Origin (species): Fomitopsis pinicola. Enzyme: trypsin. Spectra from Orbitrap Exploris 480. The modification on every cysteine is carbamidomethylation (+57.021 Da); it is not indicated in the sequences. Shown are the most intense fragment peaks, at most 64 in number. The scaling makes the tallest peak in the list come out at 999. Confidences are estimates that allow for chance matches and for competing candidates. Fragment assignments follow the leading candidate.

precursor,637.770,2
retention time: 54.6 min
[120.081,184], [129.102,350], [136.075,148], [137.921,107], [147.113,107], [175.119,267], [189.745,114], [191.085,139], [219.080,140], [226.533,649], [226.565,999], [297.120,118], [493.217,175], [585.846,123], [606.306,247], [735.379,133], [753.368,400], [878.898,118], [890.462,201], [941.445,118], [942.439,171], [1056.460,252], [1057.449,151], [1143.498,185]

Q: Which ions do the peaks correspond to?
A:
175.119,y1+
493.217,y4+
606.306,y5+
753.368,y6+
941.445,y8+
1056.460,y9+
1143.498,y10+
219.080,b2+
191.085,a2+
120.081,immonium F

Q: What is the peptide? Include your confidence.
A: MSDGMFLSACR
Chance of being right: 0.99
Other possibilities: none

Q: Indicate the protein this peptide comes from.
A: Isocitrate dehydrogenase [NAD] subunit 2, mitochondrial (DAEQUDRAFT_701657, A0A165U438, Daedalea quercina), residues 216 to 226; the same sequence is also encoded elsewhere (other genes: 1).